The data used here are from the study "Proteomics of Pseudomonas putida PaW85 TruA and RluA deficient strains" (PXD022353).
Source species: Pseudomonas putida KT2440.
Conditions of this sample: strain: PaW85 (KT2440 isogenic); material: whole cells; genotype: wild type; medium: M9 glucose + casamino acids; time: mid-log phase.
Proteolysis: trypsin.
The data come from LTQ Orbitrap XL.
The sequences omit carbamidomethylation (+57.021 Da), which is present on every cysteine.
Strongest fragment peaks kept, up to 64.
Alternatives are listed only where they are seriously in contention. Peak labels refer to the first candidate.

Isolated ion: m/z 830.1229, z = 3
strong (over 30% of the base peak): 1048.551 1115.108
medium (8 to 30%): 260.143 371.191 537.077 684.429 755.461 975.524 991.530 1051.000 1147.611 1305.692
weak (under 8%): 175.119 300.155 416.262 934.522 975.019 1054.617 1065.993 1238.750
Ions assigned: 175.119 y1, 260.143 b2, 416.262 y3, 934.522 y8, 991.530 y9, 1048.551 y10, 1115.108 y22++, 1147.611 y11, 1305.692 y13
Ranked matches:
1. MKPVKVGICGLGTVGGGTFNVLQR (0.90)
Modifications: only the fixed ones
Elemental formula: C109H186N32O30S2
Matched intensity: 65%
From protein: Homoserine dehydrogenase (hom, Q88MU8)
Precursor neutral mass: 2487.347 Da